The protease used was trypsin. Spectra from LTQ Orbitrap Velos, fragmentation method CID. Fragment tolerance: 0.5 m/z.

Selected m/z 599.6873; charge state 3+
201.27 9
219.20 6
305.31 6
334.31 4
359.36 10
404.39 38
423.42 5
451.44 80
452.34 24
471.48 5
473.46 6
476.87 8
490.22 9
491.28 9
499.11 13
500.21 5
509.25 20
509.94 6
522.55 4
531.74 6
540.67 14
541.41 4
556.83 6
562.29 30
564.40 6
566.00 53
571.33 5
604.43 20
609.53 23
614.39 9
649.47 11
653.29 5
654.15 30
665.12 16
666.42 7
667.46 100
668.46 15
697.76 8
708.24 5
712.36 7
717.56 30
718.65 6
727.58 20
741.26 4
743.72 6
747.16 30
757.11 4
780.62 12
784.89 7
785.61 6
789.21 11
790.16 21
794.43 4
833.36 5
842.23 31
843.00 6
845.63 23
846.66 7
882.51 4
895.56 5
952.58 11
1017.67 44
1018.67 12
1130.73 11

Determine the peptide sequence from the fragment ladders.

Precursor: m/z 599.6873; charge: 3+; neutral mass: 1796.040 Da.

y ladder, read from the C-terminal end, beginning with water plus a proton (19.018):
y1 451.44: +432.42 = K(+304.21)
y3 667.46: +216.02 = maybe D + T, or E + S; order not shown
y4 780.62: +113.16 = L/I
y5 895.56: +114.94 = D
y6 952.58: +57.02 = G
Spacing between the final y ion and MH+: 844.47 = a gap (residues unknown)

From the N-terminus, the b series, with one proton (1.007) as its origin:
b1 404.39: +403.38 = V with the terminal +304.21
b2 491.28: +86.89 = S
b3 604.43: +113.15 = L/I
b4 717.56: +113.13 = L/I
b5 845.63: +128.07 = Q
b7 1017.67: +172.04 = maybe A + T, or D + G; order not shown
b8 1130.73: +113.06 = L/I
Final b -> MH+ less water: 648.31 = a gap (residues unknown)

Together the steps give (+304.21)-VSLLQGDL[216.02 Da]K(+304.21), with each open stretch written as its mass. Mass does not tell L from I, so L stands for either.

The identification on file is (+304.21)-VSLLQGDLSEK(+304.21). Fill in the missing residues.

SE weighs 216.075, for the gap of 216.02.
Whole peptide: calculated 1796.050 Da, measured 1796.040.

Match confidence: high
Matched peaks: 334.31 -> y3^2 | 359.36 -> b4^2 | 404.39 -> b1 | 423.42 -> b5^2 | 451.44 -> y1 | 452.34 -> y1 iso1 | 473.46 -> b2-H2O | 476.87 -> y6^2 | 491.28 -> b2 | 509.25 -> b7^2 | 566.00 -> b8^2 | 604.43 -> b3 | 609.53 -> b9^2 | 649.47 -> y3-H2O | 654.15 -> y9^2 | 665.12 -> b10-H2O^2 | 667.46 -> y3 | 668.46 -> y3 iso1 | 697.76 -> y10^2 | 717.56 -> b4 | 718.65 -> b4 iso1 | 780.62 -> y4 | 845.63 -> b5 | 846.66 -> b5 iso1 | 895.56 -> y5 | 952.58 -> y6 | 1017.67 -> b7 | 1018.67 -> b7 iso1 | 1130.73 -> b8